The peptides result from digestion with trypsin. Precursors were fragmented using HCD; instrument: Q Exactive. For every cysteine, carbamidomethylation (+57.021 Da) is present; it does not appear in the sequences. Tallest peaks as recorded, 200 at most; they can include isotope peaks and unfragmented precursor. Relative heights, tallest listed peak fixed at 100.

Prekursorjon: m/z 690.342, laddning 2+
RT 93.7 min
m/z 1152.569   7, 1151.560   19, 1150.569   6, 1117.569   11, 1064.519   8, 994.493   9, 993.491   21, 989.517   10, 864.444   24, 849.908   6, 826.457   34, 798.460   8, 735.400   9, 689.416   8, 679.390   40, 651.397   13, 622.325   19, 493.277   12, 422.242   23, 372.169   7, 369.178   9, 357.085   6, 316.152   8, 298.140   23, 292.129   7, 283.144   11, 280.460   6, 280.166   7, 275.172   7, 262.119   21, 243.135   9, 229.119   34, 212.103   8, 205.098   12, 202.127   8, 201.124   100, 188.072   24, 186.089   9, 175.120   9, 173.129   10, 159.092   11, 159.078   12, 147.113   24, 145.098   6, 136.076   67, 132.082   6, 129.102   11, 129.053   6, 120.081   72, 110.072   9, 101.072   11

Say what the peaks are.
101.072 (imm Q); 120.081 (imm F); 129.102 (y1-H2O); 147.113 (y1); 159.078 (internal SA); 201.124 (a2); 202.127 (a2 M+1); 229.119 (b2); 243.135 (internal EL); 275.172 (y2); 298.140 (b3-H2O); 316.152 (b3); 369.178 (b4-H2O); 422.242 (y3); 493.277 (y4); 622.325 (y5); 735.400 (y6); 864.444 (y7); 993.491 (y8); 994.493 (y8 M+1); 1064.519 (y9); 1151.560 (y10); 1152.569 (y10 M+1)

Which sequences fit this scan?
DLSAEELEAFQK
How sure: confident, 99%

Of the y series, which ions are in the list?
y1, y2, y3, y4, y5, y6, y7, y8, y9 and y10.

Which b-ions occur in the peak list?
b2 and b3.

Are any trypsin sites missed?
None.